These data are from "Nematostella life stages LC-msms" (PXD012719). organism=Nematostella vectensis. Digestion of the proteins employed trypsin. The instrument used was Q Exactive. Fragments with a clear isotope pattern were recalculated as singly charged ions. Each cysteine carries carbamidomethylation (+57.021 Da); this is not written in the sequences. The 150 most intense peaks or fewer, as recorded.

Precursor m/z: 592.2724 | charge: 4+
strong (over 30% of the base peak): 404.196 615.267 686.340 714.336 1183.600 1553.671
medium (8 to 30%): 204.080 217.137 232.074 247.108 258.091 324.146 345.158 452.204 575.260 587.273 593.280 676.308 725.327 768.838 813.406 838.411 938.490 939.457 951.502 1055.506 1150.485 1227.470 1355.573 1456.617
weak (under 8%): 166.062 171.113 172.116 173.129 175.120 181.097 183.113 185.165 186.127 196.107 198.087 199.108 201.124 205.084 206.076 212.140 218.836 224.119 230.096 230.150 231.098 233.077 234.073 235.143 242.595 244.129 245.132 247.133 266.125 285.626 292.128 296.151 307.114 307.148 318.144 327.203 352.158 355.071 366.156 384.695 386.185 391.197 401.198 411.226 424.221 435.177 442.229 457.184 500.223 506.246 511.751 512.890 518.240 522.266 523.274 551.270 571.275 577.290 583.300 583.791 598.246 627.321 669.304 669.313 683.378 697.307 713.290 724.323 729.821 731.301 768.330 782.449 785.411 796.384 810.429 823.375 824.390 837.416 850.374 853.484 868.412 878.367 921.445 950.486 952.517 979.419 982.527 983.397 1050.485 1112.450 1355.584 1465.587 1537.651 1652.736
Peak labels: 1553.671 = y_13, 714.336 = b_5, 404.196 = y_3, 615.267 = b_4, 686.340 = a_5, 575.260 = y_5, 324.146 = b_2, 452.204 = b_3, 676.308 = y_6, 1355.573 = y_11, 813.406 = b_6, 258.091 = PC internal, 1456.617 = y_12, 1227.470 = y_10, 768.838 = y_13-H2O 2+ 13C, 587.273 = a_4, 518.240 = y_4, 731.301 = PTKDEC internal, 785.411 = a_6, 768.330 = y_13-H2O 2+, 823.375 = y_7, 697.307 = b_5-NH3, 442.229 = PTKD internal, 1112.450 = y_9, 327.203 = PTK internal, 266.125 = HQ internal, 1652.736 = y_14, 391.197 = QYV internal, 171.113 = PT-CO internal, 199.108 = PT internal, 571.275 = PTKDE internal, 598.246 = b_4-NH3, 386.185 = y_3-H2O, 230.096 = PC-CO internal, 230.150 = TK internal, 292.128 = QY internal, 796.384 = b_6-NH3, 296.151 = a_2, 172.116 = PT-CO internal 13C, 435.177 = b_3-NH3, 244.129 = KD internal, 181.097 = PT-H2O internal, 212.140 = TK-H2O internal
Match: WHQYVVPTKDECFTGNPCK
Posterior probability: 99%
Modified residues: only the fixed ones; Calculated monoisotopic mass: 2365.0620 Da; Bonds covered: 14 of 18; Residues the ladder does not order: W1-H2, E11-C12, P17-K19